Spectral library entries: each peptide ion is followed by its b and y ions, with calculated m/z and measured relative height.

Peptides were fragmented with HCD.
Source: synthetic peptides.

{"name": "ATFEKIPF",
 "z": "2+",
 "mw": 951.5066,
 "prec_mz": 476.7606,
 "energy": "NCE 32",
 "data": {"166.086": [0.030, "y1"], "173.092": [0.230, "b2"], "263.139": [1.000, "y2"], "376.223": [0.090, "y3"], "390.718": [0.070, "y6++"], "449.203": [0.070, "b4"], "504.318": [0.070, "y4"], "577.298": [0.030, "b5"], "633.361": [0.120, "y5"], "690.382": [0.140, "b6"], "780.429": [0.030, "y6"]}}

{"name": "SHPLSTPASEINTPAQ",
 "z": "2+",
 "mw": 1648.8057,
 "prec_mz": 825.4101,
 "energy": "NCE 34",
 "data": {"147.076": [0.490, "y1"], "218.114": [0.320, "y2"], "225.098": [0.440, "b2"], "315.166": [1.000, "y3"], "322.151": [0.060, "b3"], "416.214": [0.130, "y4"], "435.235": [0.140, "b4"], "504.243": [0.050, "b10++"], "522.267": [0.050, "b5"], "623.315": [0.090, "b6"], "668.331": [0.020, "b13++"], "791.405": [0.050, "b8"], "878.437": [0.030, "b9"], "1007.479": [0.140, "b10"], "1120.563": [0.070, "b11"], "1234.606": [0.070, "b12"], "1335.654": [0.070, "b13"]}}

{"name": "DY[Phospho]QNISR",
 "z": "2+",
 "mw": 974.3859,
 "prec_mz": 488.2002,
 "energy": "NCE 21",
 "data": {"175.119": [0.140, "y1"], "262.151": [1.000, "y2"], "309.172": [0.020, "y5++"], "359.064": [0.600, "b2"], "375.235": [0.230, "y3"], "430.687": [0.070, "y6++"], "487.122": [0.280, "b3"], "489.278": [0.580, "y4"], "601.165": [0.250, "b4"], "617.337": [0.590, "y5"], "714.249": [0.300, "b5"], "801.281": [0.030, "b6"], "860.366": [0.020, "y6"]}}

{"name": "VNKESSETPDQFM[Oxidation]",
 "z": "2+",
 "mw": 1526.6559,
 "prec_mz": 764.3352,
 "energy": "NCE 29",
 "data": {"166.053": [1.000, "y1"], "214.119": [0.130, "b2"], "313.122": [0.850, "y2"], "342.214": [0.070, "b3"], "441.180": [0.100, "y3"], "471.256": [0.170, "b4"], "544.249": [0.040, "b10++"], "558.288": [0.100, "b5"], "653.260": [0.730, "y5"], "754.308": [0.220, "y6"], "774.363": [0.100, "b7"], "875.411": [0.290, "b8"], "1087.490": [0.040, "b10"], "1215.549": [0.080, "b11"]}}

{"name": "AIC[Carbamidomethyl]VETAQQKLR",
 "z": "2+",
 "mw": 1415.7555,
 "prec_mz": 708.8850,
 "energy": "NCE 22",
 "data": {"175.119": [0.100, "y1"], "185.128": [0.050, "b2"], "288.203": [0.080, "y2"], "345.159": [0.270, "b3"], "416.298": [0.060, "y3"], "444.228": [0.090, "b4"], "487.275": [0.020, "y8++"], "536.809": [0.060, "y9++"], "544.357": [0.060, "y4"], "573.270": [0.070, "b5"], "616.824": [1.000, "y10++"], "672.415": [0.110, "y5"], "673.366": [0.070, "y11++"], "743.452": [0.130, "y6"], "745.355": [0.030, "b7"], "844.500": [0.230, "y7"], "873.413": [0.020, "b8"], "973.543": [0.290, "y8"], "1001.472": [0.020, "b9"], "1072.611": [0.180, "y9"], "1232.642": [0.100, "y10"], "1242.651": [0.060, "b11"]}}

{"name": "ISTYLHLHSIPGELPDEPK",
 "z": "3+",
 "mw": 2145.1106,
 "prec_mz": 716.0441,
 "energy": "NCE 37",
 "data": {"147.113": [0.290, "y1"], "187.108": [0.050, "y3++"], "201.123": [0.240, "b2"], "244.166": [0.990, "y2"], "373.208": [0.100, "y3"], "414.211": [0.080, "y7++"], "465.234": [0.060, "b4"], "483.264": [0.070, "b8++"], "488.235": [0.060, "y4"], "491.248": [0.240, "y9++"], "526.780": [0.100, "b9++"], "585.288": [1.000, "y5"], "659.836": [0.040, "y12++"], "698.372": [0.310, "y6"], "715.377": [0.320, "b6"], "716.378": [0.610, "y13++"], "827.415": [0.070, "y7"], "828.461": [0.190, "b7"], "884.436": [0.290, "y8"], "965.520": [0.100, "b8"], "981.489": [0.730, "y9"], "1052.552": [0.150, "b9"], "1181.605": [0.060, "y11"], "1318.664": [0.080, "y12"], "1431.748": [0.030, "y13"], "1448.753": [0.020, "b13"]}}